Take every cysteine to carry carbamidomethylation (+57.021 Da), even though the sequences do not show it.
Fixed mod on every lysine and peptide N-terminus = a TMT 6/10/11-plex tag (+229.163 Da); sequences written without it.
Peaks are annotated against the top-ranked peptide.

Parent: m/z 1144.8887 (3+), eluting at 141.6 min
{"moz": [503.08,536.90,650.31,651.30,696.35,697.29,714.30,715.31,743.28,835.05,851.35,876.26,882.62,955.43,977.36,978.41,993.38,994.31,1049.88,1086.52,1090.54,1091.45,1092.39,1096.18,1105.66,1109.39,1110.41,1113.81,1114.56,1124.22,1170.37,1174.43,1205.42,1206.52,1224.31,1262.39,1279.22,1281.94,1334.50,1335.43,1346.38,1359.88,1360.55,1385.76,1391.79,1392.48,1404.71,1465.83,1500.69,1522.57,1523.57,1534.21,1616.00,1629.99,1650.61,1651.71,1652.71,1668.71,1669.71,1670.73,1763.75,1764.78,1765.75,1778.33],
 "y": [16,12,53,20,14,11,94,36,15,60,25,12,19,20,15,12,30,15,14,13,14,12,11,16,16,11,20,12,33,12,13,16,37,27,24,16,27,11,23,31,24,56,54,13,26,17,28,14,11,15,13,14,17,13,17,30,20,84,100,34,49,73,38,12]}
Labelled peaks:
y(6)	714.30
y(7)	851.35
y(9)	993.38
y(15)	1669.71
y(15)(2+)	835.05
y(19)(2+)	1049.88
y(20)(2+)	1114.56
y(23)(2+)	1279.22
y(25)(2+)	1392.48
y(26)(2+)	1465.83
b(3)	503.08
b(4)	650.31
b(6)	876.26
b(7)	977.36
b(8)	1090.54
b(9)	1205.42
b(13)	1650.61
b(14)	1763.75
b(14)(2+)	882.62
b(23)(2+)	1359.88
b(28)(2+)	1629.99
y(15)-H2O	1651.71
y(6)-H2O or b(11)(2+)	696.35
y(13)(2+) or y(20)(3+)	743.28
b(10) or y(24)-H2O(2+)	1334.50
b(4) iso1	651.30
y(6) iso1	715.31
y(9) iso1	994.31
b(9) iso1	1206.52
y(15)-H2O iso1	1652.71
y(15) iso1	1670.73
Proposed peptide: AAMFPETLDEGMQIPSTQ(deam)FDAAHPTNVQR, probability 25%; alternatively AAMFPETLDEGMQIPSTQFDAAHPTN(deam)VQR, probability 20%; alternatively AAMFPETLDEGMQIPSTQFDAAHPTNVQR picked at isotope +1, probability 15%; alternatively AAMFPETLDEGMQIPSTQFDAAHPTNVQ(deam)R, probability 15%; alternatively another sequence or form, probability 25%

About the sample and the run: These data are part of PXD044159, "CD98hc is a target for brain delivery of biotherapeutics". Taxon: Homo sapiens. The protein sample was treated with trypsin for digestion. Fragmentation: CID; instrument: Orbitrap Fusion. Fragment m/z values are accurate only to about 0.5.